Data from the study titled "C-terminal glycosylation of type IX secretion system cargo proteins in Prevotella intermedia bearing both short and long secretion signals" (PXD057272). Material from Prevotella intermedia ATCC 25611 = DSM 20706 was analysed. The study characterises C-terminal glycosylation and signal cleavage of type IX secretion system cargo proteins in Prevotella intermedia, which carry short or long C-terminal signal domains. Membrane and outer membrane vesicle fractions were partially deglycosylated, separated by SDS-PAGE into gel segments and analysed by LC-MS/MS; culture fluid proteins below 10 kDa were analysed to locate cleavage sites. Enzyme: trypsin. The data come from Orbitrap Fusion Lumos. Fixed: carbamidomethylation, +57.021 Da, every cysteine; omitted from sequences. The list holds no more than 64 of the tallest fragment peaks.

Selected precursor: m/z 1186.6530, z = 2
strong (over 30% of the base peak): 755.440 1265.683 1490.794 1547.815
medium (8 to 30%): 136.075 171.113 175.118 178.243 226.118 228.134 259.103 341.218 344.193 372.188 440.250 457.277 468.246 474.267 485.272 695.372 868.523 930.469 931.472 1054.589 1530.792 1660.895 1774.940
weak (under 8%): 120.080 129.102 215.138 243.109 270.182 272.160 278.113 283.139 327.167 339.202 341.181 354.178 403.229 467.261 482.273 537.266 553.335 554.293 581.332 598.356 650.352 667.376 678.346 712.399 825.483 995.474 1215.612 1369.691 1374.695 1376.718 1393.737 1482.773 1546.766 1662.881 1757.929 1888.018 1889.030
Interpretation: GSNLLLNIGPQPNGELPALALDR
Certainty: near certain
PTMs: none; Chemical formula: C104H174N30O33; Monoisotopic mass: 2371.2860 Da
Peak labels:
ion	m/z
y_1+	175.118
y_3+	403.229
y_4+	474.267
y_7+	755.440
y_8+	868.523
y_10+	1054.589
y_12+	1265.683
y_13+	1393.737
y_14+	1490.794
y_15+	1547.815
y_16+	1660.895
y_17+	1774.940
y_18+	1888.018
b_3+	259.103
b_4+	372.188
b_5+	485.272
b_6+	598.356
b_7+	712.399
b_8+	825.483
y_13-NH3+	1376.718
y_15-NH3+	1530.792
y_17-NH3+	1757.929
b_4-H2O+	354.178
b_5-H2O+	467.261
b_5-NH3+	468.246
b_6-NH3+	581.332
b_7-NH3+	695.372
a_4+	344.193
a_5+	457.277
internal IG	171.113
internal PQ	226.118
internal NL	228.134
internal GPQ	283.139
internal NLL	341.218
y_18+ 13C	1889.030